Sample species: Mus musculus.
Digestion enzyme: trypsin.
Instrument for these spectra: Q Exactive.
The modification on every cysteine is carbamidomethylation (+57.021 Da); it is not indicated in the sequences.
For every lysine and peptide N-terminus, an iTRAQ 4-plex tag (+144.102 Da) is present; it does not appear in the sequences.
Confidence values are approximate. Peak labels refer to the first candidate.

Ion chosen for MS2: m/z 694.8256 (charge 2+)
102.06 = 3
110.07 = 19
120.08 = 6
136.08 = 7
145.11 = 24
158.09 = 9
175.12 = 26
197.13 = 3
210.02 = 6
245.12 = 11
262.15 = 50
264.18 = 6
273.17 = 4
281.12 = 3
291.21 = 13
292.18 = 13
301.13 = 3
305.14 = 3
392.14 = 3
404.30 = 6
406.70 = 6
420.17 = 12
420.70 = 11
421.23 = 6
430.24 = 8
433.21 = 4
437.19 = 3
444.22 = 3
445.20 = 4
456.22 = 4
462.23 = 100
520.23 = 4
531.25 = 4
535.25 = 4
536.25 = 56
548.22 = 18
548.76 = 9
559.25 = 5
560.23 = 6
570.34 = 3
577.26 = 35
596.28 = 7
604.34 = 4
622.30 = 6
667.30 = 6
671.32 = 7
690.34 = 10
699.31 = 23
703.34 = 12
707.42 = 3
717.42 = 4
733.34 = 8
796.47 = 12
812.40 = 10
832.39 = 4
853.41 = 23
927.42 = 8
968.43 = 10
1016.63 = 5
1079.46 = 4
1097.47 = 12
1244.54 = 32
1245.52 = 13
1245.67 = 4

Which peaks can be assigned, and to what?
175.12 → y1
262.15 → y2
462.23 → y4
577.26 → y5
690.34 → y6
853.41 → y7
968.43 → y8
1097.47 → y9
292.18 → b1
421.23 → b2
536.25 → b3
699.31 → b4
812.40 → b5
927.42 → b6
158.09 → y1-NH3
245.12 → y2-NH3
444.22 → y4-H2O
445.20 → y4-NH3
559.25 → y5-H2O
560.23 → y5-NH3
1079.46 → y9-H2O
264.18 → a1
671.32 → a4
102.06 → imm(E)
120.08 → imm(F)
136.08 → imm(Y)
145.11 → cleaved tag

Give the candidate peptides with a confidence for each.
FEDYLN(+0.98)AESR (confident)

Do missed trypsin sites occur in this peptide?
No site was missed.